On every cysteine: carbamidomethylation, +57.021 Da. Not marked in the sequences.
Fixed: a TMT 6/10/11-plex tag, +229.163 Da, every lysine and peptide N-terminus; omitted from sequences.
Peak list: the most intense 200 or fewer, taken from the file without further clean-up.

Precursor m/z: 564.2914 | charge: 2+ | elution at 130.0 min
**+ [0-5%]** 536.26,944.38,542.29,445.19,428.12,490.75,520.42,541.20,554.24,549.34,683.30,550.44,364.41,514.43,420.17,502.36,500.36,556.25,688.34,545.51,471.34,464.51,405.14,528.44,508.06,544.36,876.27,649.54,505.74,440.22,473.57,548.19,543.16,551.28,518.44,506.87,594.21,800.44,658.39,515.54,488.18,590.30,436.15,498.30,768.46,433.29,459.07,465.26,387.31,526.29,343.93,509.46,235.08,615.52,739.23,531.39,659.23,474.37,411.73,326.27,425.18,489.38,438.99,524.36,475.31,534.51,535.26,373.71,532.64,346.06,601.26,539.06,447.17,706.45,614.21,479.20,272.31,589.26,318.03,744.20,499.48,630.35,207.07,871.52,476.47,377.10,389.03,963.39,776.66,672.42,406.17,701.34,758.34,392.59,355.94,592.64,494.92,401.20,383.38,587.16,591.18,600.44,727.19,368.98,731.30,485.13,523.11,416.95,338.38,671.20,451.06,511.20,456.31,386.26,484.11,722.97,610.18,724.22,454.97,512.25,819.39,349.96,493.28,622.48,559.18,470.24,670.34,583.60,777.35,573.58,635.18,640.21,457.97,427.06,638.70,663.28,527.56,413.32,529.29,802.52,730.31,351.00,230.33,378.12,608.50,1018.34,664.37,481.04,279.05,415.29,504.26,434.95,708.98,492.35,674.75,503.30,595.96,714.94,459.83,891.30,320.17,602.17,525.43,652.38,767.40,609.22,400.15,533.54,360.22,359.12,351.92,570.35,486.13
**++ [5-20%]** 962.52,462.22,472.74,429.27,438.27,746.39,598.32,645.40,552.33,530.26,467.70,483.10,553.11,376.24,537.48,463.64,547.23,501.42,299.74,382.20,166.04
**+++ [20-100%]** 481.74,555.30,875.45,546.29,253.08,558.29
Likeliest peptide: SQISTESF
Confidence: secure
Close rivals: none in contention
Mods: only the fixed ones
Formula: C46[13C]4H79N10[15N]O18
Intensity explained: 36%
Bonds covered: 6 of 7
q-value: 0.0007
Source protein: 5-oxoprolinase (Oplah, P97608)
Position in protein: 570-577
Measured neutral mass: 1126.568 Da
Fragment assignments: y1 +F (166.04), y2 +S (253.08), y3 +E (382.20), y4 +T (483.10), y6 +IS (683.30), b2 +SQ (445.19), b3 +I (558.29), b4 +S (645.40), b5 +T (746.39), b6 +E (875.45), b7 +S (962.52), y2-H2O (235.08), b2-NH3 (428.12), b3-NH3 (541.20), b7-H2O (944.38), a3 (530.26), precursor-H2O++ (555.30), y3 13C (383.38), y4 13C (484.11), b3 13C (559.18), b6 13C (876.27), b7 13C (963.39)

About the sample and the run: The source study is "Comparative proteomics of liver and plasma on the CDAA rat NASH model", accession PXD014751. Derived from Rattus norvegicus. Recorded for this sample: strain: Han Wistar (RjHan:WI); time: 12 weeks on diet; diet: CDAA and CSAA animals mixed in one TMT plex. The digestion used trypsin. The fragmentation method was CID, and the measurements were made on Orbitrap Fusion Lumos. Fragment tolerance: 0.5 m/z.